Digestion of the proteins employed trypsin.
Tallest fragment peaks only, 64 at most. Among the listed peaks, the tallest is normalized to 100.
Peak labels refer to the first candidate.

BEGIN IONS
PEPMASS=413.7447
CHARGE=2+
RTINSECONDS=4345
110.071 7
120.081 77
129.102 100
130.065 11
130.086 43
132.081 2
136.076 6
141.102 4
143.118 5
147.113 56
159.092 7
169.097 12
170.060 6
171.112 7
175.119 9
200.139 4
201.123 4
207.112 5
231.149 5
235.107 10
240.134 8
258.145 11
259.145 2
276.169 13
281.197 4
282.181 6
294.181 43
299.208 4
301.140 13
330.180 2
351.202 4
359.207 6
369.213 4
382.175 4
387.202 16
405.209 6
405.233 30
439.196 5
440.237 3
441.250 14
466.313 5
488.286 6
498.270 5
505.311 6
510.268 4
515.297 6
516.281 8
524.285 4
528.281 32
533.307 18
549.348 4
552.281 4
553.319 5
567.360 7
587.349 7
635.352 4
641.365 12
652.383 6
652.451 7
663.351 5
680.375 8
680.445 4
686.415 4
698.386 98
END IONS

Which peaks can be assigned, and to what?
y1 147.113, y2 294.181, y3 441.250, y4 528.281, y5 641.365, y6 698.386, b3 299.208, b5 533.307, b6 680.375, y1-H2O 129.102, y1-NH3 130.086, y2-H2O 276.169, y4-H2O 510.268, b2-NH3 169.097, b3-H2O 281.197, b3-NH3 282.181, b4-NH3 369.213, b5-H2O 515.297, b5-NH3 516.281, b6-NH3 663.351, a5 505.311, a6 652.383, prec-NH3²⁺ 405.233, int GI-CO 143.118, int GI 171.112, int IS 201.123, int SF-CO 207.112, int SF 235.107, int GIS-H2O 240.134, int GIS 258.145, int SFF 382.175, imm(F) 120.081

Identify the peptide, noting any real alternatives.
KGISFFK
Confidence: 0.99

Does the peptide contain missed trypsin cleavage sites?
1 missed: after K1.

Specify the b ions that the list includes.
b3, b5 and b6.

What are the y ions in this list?
y1, y2, y3, y4, y5 and y6.

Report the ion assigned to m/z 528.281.
Peak at m/z 528.281, assigned y4: the last 4 residues (SFFK), charge 1+.